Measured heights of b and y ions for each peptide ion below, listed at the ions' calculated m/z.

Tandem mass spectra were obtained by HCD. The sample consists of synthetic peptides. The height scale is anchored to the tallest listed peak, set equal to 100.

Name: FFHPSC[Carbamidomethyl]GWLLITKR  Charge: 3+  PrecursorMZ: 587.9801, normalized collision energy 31
    175.119=21% <y1>
    259.176=9% <y4++>
    303.214=4% <y2>
    315.719=18% <y5++>
    372.261=13% <y6++>
    404.262=40% <y3>
    432.203=45% <b3>
    493.811=2% <y8++>
    510.213=16% <b8++>
    517.346=68% <y4>
    566.755=7% <b9++>
    573.826=5% <y9++>
    617.342=8% <y10++>
    630.430=100% <y5>
    665.869=82% <y11++>
    734.398=14% <y12++>
    743.514=35% <y6>
    776.318=3% <b6>
    807.932=2% <y13++>
    986.615=4% <y8>
    1019.419=33% <b8>
    1132.503=18% <b9>
    1146.645=4% <y9>
    1233.677=6% <y10>

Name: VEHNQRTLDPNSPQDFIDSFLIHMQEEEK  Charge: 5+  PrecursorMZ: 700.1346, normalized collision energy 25
    147.113=4% <y1>
    229.118=5% <b2>
    276.155=6% <y2>
    366.177=4% <b3>
    405.198=3% <y3>
    433.217=4% <b7++>
    435.217=1% <y10+++>
    435.550=2% <b11+++>
    464.227=2% <y11+++>
    464.560=4% <b12+++>
    465.703=4% <y7++>
    480.220=2% <b4>
    489.759=2% <b8++>
    496.911=6% <b13+++>
    522.245=4% <y8++>
    534.241=5% <y4>
    539.597=3% <b14+++>
    540.264=2% <y13+++>
    547.273=33% <b9++>
    577.940=10% <b15+++>
    578.787=3% <y9++>
    589.287=3% <y14+++>
    595.799=7% <b10++>
    608.279=1% <b5>
    626.962=1% <b16+++>
    652.321=6% <y10++>
    652.821=49% <b11++>
    662.299=2% <y5>
    695.837=24% <y11++>
    696.337=100% <b12++>
    702.666=31% <y17+++>
    703.000=41% <b18+++>
    731.677=2% <y18+++>
    732.010=5% <b19+++>
    744.863=6% <b13++>
    753.351=83% <y12++>
    764.380=1% <b6>
    793.340=9% <y6>
    808.892=9% <b14++>
    809.893=50% <y13++>
    865.427=3% <b7>
    866.406=37% <b15++>
    883.427=20% <y14++>
    930.399=18% <y7>
    939.940=13% <b16++>
    940.940=38% <y15++>
    978.512=4% <b8>
    1004.970=4% <y16++>
    1006.482=1% <y25+++>
    1043.483=9% <y8>
    1044.496=4% <y26+++>
    1053.496=5% <y17++>
    1053.996=7% <b18++>
    1093.538=16% <b9>
    1097.512=1% <b19++>
    1156.567=4% <y9>
    1303.635=1% <y10>
    1304.634=2% <b11>
    1390.667=2% <y11>
    1391.666=2% <b12>
    1505.694=2% <y12>

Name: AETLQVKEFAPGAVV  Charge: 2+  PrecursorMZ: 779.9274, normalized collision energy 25
    118.086=1% <y1>
    201.087=5% <b2>
    217.155=23% <y2>
    288.192=1% <y3>
    302.135=9% <b3>
    345.213=1% <y4>
    415.219=5% <b4>
    442.266=100% <y5>
    513.303=13% <y6>
    523.779=1% <b9++>
    543.277=10% <b5>
    559.298=5% <b10++>
    607.824=3% <b11++>
    636.335=20% <b12++>
    642.346=20% <b6>
    660.372=1% <y7>
    671.854=44% <b13++>
    721.388=12% <b14++>
    770.441=2% <b7>
    789.414=1% <y8>
    899.483=6% <b8>
    917.509=14% <y9>
    1016.578=6% <y10>
    1046.552=14% <b9>
    1117.589=73% <b10>
    1144.636=6% <y11>
    1214.642=1% <b11>
    1257.720=1% <y12>
    1271.663=2% <b12>
    1342.700=23% <b13>
    1358.768=1% <y13>
    1441.769=1% <b14>

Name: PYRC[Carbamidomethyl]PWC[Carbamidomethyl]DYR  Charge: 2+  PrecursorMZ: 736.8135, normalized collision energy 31
    175.119=9% <y1>
    338.182=100% <y2>
    417.224=5% <b3>
    568.226=5% <b8++>
    577.255=5% <b4>
    606.755=1% <y8++>
    860.387=1% <b6>
    896.372=13% <y6>
    1056.403=8% <y7>
    1135.445=75% <b8>

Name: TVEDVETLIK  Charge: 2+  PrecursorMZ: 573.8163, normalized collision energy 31
    147.113=40% <y1>
    201.123=76% <b2>
    260.197=10% <y2>
    330.166=6% <b3>
    373.281=5% <y3>
    445.193=5% <b4>
    474.329=9% <y4>
    603.371=33% <y5>
    702.440=9% <y6>
    817.467=24% <y7>
    946.509=100% <y8>

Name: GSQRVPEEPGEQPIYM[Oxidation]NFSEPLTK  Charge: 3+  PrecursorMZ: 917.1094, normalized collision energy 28
    147.113=6% <y1>
    248.160=16% <y2>
    361.245=3% <y3>
    429.220=16% <b4>
    442.217=3% <b8++>
    458.297=64% <y4>
    490.743=3% <b9++>
    519.254=5% <b10++>
    528.289=36% <b5>
    541.763=1% <y9++>
    583.775=13% <b11++>
    587.340=5% <y5>
    623.295=10% <y10++>
    625.342=2% <b6>
    647.805=20% <b12++>
    674.372=22% <y6>
    696.331=15% <b13++>
    728.363=49% <y12++>
    752.873=7% <b14++>
    754.384=18% <b7>
    792.392=1% <y13++>
    821.440=12% <y7>
    834.405=3% <b15++>
    883.427=100% <b8>
    885.424=8% <y15++>
    907.923=2% <b16++>
    933.951=12% <y16++>
    935.483=23% <y8>
    1037.501=10% <b10>
    1082.519=18% <y9>
    1111.520=2% <y19++>
    1166.544=41% <b11>
    1245.582=33% <y10>
    1294.602=58% <b12>
    1358.666=6% <y11>
    1455.719=34% <y12>
    1504.739=6% <b14>
    1583.777=1% <y13>